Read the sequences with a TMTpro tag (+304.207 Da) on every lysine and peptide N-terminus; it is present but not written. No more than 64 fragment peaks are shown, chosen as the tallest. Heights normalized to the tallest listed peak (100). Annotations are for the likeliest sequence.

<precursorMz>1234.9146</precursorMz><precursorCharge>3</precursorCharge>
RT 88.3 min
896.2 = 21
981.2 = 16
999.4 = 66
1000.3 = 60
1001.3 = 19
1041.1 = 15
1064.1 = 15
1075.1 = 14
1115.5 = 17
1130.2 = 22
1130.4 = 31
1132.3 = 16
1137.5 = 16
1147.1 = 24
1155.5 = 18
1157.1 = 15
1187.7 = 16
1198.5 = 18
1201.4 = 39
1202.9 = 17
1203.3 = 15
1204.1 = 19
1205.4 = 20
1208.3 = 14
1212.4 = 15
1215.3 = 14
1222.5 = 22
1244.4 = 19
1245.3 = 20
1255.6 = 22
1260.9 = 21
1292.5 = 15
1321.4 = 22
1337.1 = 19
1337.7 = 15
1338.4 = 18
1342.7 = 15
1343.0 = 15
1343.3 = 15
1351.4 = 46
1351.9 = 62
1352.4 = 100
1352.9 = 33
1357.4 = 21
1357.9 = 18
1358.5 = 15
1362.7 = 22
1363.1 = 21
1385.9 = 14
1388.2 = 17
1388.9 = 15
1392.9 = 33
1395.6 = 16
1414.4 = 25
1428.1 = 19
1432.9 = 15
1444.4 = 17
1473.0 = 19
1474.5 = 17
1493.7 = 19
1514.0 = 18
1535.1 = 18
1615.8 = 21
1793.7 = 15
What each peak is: -
Peptide: no confident match

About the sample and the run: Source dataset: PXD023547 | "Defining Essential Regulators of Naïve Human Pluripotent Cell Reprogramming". The sample originates from Homo sapiens. Sample details: material: pluripotent stem cell chromatin; extract: anti-PCGF3+5 chromatin immunoprecipitation (RIME). Protease for the digest: trypsin. Fragment spectra were generated by CID and measured on Orbitrap Fusion Lumos. Low-resolution MS/MS; allow 0.5 m/z on fragment masses.